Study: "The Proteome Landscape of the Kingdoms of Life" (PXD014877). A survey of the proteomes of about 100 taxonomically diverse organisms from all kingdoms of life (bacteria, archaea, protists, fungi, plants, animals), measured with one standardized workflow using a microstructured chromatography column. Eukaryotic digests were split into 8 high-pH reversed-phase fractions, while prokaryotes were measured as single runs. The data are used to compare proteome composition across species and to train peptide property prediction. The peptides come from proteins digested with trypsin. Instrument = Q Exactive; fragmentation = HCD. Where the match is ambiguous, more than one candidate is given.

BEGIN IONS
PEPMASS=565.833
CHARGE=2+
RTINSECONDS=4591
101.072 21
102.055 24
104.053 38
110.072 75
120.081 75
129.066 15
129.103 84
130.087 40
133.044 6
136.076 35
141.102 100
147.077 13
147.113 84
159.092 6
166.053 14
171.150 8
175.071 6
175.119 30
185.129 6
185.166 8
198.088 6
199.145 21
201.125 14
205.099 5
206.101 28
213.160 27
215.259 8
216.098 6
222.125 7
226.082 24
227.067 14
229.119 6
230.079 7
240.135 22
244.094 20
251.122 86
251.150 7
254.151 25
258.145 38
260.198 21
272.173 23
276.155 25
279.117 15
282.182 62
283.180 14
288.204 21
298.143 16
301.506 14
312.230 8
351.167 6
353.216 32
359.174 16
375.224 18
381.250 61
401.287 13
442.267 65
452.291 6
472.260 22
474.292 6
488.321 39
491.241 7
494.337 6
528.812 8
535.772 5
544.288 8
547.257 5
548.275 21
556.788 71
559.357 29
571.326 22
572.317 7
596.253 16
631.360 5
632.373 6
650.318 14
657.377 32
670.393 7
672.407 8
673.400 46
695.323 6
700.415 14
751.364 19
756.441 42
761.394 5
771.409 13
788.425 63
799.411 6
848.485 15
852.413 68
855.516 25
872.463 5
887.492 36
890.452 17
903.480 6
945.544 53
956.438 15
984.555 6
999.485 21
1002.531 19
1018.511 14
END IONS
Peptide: K[+57.0215]PNFLVVEK
P(correct): 90%
Formula: C53H87N13O14; Cleavages seen: 7 of 8; Stretches of unproven order: N3-F4
Ion assignments: 147.113 is y(1) +K | 276.155 is y(2) +E | 375.224 is y(3) +V | 474.292 is y(4) +V | 848.485 is y(7) +NFL | 945.544 is y(8) +P | 283.180 is b(2) +K[+57.0215]P | 544.288 is b(4) +NF | 657.377 is b(5) +L | 756.441 is b(6) +V | 855.516 is b(7) +V | 984.555 is b(8) +E | 129.103 is y(1)-H2O | 130.087 is y(1)-NH3 | 258.145 is y(2)-H2O | 312.230 is LVV internal | 359.174 is PNF internal | 472.260 is PNFL internal | 571.326 is PNFLV internal | 670.393 is PNFLVV internal | 102.055 is imm E | 120.081 is imm F